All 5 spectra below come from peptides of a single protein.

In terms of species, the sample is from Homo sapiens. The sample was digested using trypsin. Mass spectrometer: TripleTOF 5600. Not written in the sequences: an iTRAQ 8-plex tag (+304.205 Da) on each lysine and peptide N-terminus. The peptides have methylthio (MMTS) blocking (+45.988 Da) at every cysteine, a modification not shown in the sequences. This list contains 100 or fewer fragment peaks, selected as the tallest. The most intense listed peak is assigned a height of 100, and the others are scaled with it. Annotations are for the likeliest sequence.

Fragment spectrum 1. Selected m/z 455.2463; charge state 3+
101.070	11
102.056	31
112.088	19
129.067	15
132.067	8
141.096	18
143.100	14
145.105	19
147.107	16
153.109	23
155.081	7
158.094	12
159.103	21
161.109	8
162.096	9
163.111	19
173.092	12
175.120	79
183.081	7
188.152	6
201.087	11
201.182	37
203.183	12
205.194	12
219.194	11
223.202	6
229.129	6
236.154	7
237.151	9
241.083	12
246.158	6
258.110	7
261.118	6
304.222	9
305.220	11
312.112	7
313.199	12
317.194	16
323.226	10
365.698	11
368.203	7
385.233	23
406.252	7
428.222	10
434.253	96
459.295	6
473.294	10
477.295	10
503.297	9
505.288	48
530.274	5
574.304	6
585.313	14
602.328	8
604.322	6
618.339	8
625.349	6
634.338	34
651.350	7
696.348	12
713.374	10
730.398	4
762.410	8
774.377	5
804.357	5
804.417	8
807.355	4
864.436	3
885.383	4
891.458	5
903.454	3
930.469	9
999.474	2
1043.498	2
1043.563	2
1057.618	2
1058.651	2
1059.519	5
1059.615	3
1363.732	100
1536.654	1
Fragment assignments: 175.120 y(1); 473.294 y(4); 237.151 y(4) 2+; 602.328 y(5); 730.398 y(6); 365.698 y(6) 2+; 930.469 y(8); 434.253 b(1); 505.288 b(2); 634.338 b(3); 158.094 y(1)-NH3; 385.233 y(3)-NH3; 585.313 y(5)-NH3; 713.374 y(6)-NH3; 406.252 a(1); 477.295 a(2); 428.222 int(EAAR); 101.070 imm. Q; 102.056 imm. E; 112.088 imm. R-NH3
Proposed peptide: EAEQEAARR
Certainty: 98%

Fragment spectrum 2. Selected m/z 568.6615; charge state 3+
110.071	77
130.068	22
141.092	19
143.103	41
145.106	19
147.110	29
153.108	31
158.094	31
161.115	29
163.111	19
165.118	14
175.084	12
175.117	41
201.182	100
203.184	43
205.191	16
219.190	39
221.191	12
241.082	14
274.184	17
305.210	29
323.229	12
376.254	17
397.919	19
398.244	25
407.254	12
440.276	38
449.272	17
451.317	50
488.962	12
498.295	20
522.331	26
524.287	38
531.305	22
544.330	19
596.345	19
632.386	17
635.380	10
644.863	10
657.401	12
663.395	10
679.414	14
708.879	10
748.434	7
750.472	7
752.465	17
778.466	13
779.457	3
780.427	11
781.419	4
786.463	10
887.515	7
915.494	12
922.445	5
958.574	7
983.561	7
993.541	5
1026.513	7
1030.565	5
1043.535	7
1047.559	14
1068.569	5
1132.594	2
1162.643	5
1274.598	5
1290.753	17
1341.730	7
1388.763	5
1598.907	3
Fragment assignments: 175.117 y(1); 544.330 y(4); 657.401 y(5); 915.494 y(7); 1043.535 y(8); 1047.559 b(6); 524.287 b(6) 2+; 644.863 b(8) 2+; 708.879 b(9) 2+; 158.094 y(1)-NH3; 1026.513 y(8)-NH3; 1030.565 b(6)-NH3; 305.210 whole tag
Proposed peptide: RSIQEELQQLR
Certainty: 99%

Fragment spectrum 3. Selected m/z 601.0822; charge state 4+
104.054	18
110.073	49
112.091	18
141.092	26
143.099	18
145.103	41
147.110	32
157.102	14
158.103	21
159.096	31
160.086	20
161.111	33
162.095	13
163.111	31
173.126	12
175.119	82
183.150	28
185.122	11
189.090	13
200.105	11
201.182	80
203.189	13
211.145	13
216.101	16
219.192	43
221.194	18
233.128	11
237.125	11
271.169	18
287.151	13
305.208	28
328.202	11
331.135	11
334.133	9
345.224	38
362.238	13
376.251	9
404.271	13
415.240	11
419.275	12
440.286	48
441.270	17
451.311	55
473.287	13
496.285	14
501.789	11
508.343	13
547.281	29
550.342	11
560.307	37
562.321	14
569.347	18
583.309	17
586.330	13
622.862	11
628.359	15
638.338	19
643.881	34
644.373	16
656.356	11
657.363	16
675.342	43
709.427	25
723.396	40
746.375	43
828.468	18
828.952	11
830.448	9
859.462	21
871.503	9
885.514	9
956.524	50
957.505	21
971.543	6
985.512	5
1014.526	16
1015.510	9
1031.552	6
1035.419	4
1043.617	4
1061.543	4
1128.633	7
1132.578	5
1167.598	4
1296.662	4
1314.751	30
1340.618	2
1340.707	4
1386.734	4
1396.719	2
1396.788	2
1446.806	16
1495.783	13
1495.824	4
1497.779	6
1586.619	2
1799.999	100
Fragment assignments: 175.119 y(1); 345.224 y(3); 473.287 y(4); 560.307 y(5); 675.342 y(6); 746.375 y(7); 859.462 y(8); 956.524 y(9); 501.789 b(5) 2+; 415.240 b(7) 3+; 1314.751 b(8); 723.396 b(9) 2+; 828.468 b(11) 2+; 328.202 y(3)-NH3; 104.054 imm. M
Proposed peptide: RRQEQIQAMPLADSQAVR
Certainty: 99%

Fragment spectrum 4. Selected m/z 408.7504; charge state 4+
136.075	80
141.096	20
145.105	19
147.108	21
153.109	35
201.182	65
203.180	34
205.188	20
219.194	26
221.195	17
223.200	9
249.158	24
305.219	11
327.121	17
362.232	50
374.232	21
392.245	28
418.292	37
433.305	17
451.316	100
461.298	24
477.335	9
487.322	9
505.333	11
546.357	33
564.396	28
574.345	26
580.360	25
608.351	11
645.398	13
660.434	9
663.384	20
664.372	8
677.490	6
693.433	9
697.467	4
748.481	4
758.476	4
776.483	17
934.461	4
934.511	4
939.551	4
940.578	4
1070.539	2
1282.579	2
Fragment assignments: 451.316 y(1); 580.360 y(2); 693.433 y(3); 392.245 b(1); 505.333 b(2); 776.483 b(5); 939.551 b(6); 433.305 y(1)-H2O; 487.322 b(2)-H2O; 574.345 b(3)-H2O; 645.398 b(4)-H2O; 758.476 b(5)-H2O; 477.335 a(2); 136.075 imm. Y
Proposed peptide: SLSAIYLEK
Certainty: 99%

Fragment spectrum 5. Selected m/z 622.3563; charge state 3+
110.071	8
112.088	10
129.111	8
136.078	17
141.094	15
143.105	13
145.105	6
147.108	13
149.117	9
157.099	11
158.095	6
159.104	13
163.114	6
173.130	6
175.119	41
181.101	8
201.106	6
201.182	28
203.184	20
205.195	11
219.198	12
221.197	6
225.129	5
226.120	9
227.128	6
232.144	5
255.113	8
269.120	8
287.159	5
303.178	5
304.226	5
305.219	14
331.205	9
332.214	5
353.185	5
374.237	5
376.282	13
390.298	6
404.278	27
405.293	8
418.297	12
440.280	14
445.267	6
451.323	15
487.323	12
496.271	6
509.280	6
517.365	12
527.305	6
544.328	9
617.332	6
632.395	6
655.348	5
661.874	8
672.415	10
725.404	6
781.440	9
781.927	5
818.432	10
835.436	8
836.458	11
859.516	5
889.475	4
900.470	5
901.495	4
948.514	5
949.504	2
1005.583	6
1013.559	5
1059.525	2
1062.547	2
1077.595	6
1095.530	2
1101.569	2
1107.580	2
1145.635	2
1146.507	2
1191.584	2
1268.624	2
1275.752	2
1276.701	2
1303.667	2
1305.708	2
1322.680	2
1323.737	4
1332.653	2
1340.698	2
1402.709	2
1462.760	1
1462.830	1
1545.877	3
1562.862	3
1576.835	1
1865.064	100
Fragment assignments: 175.119 y(1); 303.178 y(2); 544.328 y(4); 835.436 y(6); 948.514 y(7); 617.332 y(9) 2+; 404.278 b(1); 517.365 b(2); 632.395 b(3); 725.404 b(9) 2+; 1562.862 b(10); 158.095 y(1)-NH3; 655.348 y(5)-NH3; 818.432 y(6)-NH3; 1545.877 b(10)-NH3; 376.282 a(1); 1865.064 precursor; 112.088 imm. R-NH3; 136.078 imm. Y
Proposed peptide: VIDRELYQQLQR
Certainty: 99%

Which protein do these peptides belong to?
Plectin (PLEC, Q15149).